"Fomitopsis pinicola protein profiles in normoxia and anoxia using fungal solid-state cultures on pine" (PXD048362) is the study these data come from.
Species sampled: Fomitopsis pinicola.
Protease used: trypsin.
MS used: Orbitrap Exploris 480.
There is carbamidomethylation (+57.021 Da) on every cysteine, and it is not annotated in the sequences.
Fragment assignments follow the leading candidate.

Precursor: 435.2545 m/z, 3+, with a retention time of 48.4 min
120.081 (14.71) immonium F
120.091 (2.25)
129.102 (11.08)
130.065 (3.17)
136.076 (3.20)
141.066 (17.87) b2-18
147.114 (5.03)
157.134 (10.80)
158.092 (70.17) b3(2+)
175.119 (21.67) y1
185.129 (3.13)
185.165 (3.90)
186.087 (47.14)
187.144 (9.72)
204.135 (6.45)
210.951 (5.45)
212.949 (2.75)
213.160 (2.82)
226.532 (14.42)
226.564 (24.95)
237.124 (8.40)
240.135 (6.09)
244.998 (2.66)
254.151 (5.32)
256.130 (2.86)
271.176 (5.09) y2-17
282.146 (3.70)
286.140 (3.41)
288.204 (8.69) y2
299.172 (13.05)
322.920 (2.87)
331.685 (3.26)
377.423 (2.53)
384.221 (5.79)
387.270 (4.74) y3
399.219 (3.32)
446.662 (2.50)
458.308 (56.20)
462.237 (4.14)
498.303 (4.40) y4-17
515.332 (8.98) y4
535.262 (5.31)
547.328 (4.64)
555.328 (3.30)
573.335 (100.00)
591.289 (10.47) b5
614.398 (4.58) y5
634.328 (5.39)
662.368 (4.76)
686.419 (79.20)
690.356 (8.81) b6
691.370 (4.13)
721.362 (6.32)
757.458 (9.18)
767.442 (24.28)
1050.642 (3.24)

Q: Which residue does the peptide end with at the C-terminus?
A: It is arginine (R).

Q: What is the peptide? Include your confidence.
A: GTRFEVVQVLR, probability 0.99
Probably mixed in: NAIDGLIR, 2+, precursor 436.25. Ions: b2 186.087, b3 299.172, y4 458.308, y5 573.335, y6 686.419, y7 757.458